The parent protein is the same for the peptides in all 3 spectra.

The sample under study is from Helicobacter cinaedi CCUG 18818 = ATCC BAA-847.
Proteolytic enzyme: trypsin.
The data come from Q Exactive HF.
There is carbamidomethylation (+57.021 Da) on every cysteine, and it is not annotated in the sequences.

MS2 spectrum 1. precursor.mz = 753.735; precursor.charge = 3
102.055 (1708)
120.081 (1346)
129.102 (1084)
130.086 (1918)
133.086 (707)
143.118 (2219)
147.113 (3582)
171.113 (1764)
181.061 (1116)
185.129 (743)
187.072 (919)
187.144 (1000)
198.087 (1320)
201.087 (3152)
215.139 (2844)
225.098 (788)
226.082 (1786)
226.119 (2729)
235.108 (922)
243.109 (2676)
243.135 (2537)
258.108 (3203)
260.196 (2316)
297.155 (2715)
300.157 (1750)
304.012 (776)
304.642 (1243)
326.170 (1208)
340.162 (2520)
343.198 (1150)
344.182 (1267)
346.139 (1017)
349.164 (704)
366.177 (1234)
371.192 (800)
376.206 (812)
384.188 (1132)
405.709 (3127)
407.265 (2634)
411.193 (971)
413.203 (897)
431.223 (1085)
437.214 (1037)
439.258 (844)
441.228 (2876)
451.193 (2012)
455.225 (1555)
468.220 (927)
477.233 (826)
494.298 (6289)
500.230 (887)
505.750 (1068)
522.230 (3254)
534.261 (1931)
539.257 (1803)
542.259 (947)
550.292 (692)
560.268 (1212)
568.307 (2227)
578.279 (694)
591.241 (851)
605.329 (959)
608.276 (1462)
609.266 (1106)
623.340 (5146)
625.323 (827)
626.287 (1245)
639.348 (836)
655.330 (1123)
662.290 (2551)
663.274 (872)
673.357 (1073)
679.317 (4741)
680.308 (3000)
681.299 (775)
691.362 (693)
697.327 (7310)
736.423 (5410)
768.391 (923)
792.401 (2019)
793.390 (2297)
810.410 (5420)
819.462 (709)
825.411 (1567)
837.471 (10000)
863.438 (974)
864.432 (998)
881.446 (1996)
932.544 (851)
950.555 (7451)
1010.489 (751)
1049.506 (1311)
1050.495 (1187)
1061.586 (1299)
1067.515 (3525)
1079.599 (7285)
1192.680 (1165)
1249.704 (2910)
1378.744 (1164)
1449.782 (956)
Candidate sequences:
1. QNPQASAIAEGLELTLESFIK 99%
Ion assignments:
102.055,immonium E
120.081,immonium F
129.102,y1-H2O
130.086,y1-NH3
143.118,internal GL-CO
147.113,y1
171.113,internal GL
185.129,internal AI
187.072,internal EG
187.144,internal LT-CO
201.087,internal AE
215.139,internal LT
225.098,b2-H2O
226.082,b2-NH3
226.119,internal PQ
235.108,internal SF
243.109,b2
243.135,internal LE
258.108,internal AEG
260.196,y2
297.155,internal PQA
300.157,internal EGL
326.170,internal ELT-H2O
340.162,b3
343.198,internal ASAI
344.182,internal ELT
371.192,internal IAEG
384.188,internal PQAS
407.265,y3
451.193,b4-NH3
455.225,internal PQASA
468.220,b4
477.233,internal LESF
494.298,y4
522.230,b5-NH3
539.257,b5
568.307,internal PQASAI
605.329,y5-H2O
608.276,b6-H2O
609.266,b6-NH3
623.340,y5
626.287,b6
679.317,b7-H2O
697.327,b7
736.423,y6
792.401,b8-H2O
793.390,b8-NH3
810.410,b8
819.462,y7-H2O
837.471,y7
863.438,b9-H2O
881.446,b9
932.544,y8-H2O
950.555,y8
1010.489,b10
1049.506,b11-H2O
1061.586,y9-H2O
1067.515,b11
1079.599,y9
1192.680,y10
1249.704,y11
1378.744,y12
1449.782,y13

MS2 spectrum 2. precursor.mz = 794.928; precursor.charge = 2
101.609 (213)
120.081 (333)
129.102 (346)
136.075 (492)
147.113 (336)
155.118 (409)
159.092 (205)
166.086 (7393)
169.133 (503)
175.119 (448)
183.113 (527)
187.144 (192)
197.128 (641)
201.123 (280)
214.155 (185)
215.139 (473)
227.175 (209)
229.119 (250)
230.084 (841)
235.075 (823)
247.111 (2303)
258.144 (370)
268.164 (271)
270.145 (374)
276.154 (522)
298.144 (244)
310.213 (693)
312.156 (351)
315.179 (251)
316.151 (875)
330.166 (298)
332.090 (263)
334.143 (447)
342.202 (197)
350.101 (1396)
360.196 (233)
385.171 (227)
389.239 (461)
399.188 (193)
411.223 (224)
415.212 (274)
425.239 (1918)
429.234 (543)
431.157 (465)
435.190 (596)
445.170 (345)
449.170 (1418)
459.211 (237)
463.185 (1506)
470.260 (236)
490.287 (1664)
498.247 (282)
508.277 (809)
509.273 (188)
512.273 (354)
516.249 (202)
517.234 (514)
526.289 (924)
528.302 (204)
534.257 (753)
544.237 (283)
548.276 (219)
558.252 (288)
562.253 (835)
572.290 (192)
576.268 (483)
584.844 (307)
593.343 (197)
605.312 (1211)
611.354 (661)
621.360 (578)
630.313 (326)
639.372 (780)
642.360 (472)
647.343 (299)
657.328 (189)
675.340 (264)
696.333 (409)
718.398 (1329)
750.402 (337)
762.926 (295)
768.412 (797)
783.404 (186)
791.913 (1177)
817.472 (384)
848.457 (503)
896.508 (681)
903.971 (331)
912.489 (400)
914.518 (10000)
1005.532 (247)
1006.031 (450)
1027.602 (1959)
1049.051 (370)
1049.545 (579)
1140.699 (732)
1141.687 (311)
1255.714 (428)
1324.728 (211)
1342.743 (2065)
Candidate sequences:
1. VM(+15.99)SDLLPVLDTLEK 99%
Ion assignments:
129.102,y1-H2O
147.113,y1
169.133,internal PV-CO
183.113,b2-CH4SO
187.144,internal TL-CO
197.128,internal PV
201.123,internal DL-CO
215.139,internal TL
227.175,internal LL
229.119,internal DL
235.075,internal M(+15.99)S
247.111,b2
258.144,y2-H2O
270.145,b3-CH4SO
276.154,y2
310.213,internal LPV
312.156,internal LDT-H2O
316.151,internal SDL
330.166,internal LDT
332.090,internal M(+15.99)SD-H2O
334.143,b3
342.202,internal DLL
350.101,internal M(+15.99)SD
385.171,b4-CH4SO
389.239,y3
425.239,internal PVLD
429.234,internal SDLL
431.157,b4-H2O
449.170,b4
459.211,internal DTLE
463.185,internal M(+15.99)SDL
490.287,y4
526.289,internal PVLDT
534.257,a5
562.253,b5
605.312,y5
639.372,internal PVLDTL
647.343,a6
657.328,b6-H2O
675.340,b6
718.398,y6
762.926,prec-CH4SO²⁺
817.472,y7
896.508,y8-H2O
914.518,y8
1027.602,y9
1255.714,y11
1324.728,y12-H2O
1342.743,y12

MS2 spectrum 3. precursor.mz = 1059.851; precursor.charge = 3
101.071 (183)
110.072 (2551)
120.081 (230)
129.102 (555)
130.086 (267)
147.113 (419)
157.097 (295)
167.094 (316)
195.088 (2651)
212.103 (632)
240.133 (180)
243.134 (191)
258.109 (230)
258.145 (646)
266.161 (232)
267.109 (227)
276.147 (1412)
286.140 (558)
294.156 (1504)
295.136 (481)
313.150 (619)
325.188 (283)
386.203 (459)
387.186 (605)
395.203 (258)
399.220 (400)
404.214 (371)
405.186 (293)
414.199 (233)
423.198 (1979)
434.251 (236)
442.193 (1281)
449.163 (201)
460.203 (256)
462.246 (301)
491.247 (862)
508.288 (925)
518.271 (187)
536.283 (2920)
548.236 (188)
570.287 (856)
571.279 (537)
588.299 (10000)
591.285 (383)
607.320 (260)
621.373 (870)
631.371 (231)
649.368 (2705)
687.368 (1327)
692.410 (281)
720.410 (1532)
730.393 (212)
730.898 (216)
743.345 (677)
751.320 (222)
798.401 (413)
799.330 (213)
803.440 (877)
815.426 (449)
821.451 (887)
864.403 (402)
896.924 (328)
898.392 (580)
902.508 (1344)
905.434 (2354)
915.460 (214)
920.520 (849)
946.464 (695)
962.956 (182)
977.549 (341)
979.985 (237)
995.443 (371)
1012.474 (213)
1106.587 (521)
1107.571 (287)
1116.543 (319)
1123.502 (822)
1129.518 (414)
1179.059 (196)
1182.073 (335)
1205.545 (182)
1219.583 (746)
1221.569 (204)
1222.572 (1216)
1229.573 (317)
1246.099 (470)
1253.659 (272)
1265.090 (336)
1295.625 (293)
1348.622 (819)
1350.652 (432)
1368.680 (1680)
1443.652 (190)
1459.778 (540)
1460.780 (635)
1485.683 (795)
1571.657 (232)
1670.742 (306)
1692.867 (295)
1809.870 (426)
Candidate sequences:
1. HGVELIATVGEFDPNLHECLMQVPSQEK 99%
Ion assignments:
101.071,immonium Q
110.072,immonium H
120.081,immonium F
129.102,y1-H2O
130.086,y1-NH3
147.113,y1
157.097,internal GV
167.094,a2
195.088,b2
212.103,b4²⁺
243.134,internal EL
258.109,internal QE
258.145,y2-H2O
266.161,a3
267.109,internal HE
276.147,b3-H2O
286.140,y5-NH3²⁺
294.156,b3
313.150,internal PSQ
325.188,b6²⁺
386.203,y3-H2O
387.186,y3-NH3
395.203,a4
404.214,y3
405.186,b4-H2O
423.198,b4
442.193,internal PSQE
449.163,internal GEFD
462.246,internal PNLH
491.247,y4
508.288,a5
518.271,b5-H2O
536.283,b5
570.287,y5-H2O
588.299,y5
591.285,internal PNLHE
621.373,a6
649.368,b6
687.368,y6
692.410,a7
720.410,b7
743.345,y12²⁺
751.320,internal PNLHEC
798.401,y7-NH3
803.440,b8-H2O
815.426,y7
821.451,b8
896.924,y15-NH3²⁺
902.508,b9-H2O
905.434,y15²⁺
915.460,b17²⁺
920.520,b9
946.464,y8
962.956,y16²⁺
977.549,b10
979.985,b18²⁺
1106.587,b11
1116.543,b20²⁺
1129.518,y19²⁺
1179.059,y20²⁺
1182.073,b21²⁺
1219.583,y10
1229.573,y21²⁺
1246.099,b22²⁺
1253.659,b12
1265.090,y22²⁺
1295.625,b23²⁺
1348.622,y11
1368.680,b13
1485.683,y12
1692.867,b16
1809.870,y15

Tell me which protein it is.
Protein GrpE (grpE, A0AAI8MKN9).

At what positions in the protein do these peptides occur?
VMSDLLPVLDTLEK (85-98), QNPQASAIAEGLELTLESFIK (105-125), HGVELIATVGEFDPNLHECLMQVPSQEK (130-157).

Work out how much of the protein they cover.
Coverage = 63/189 residues = 33%.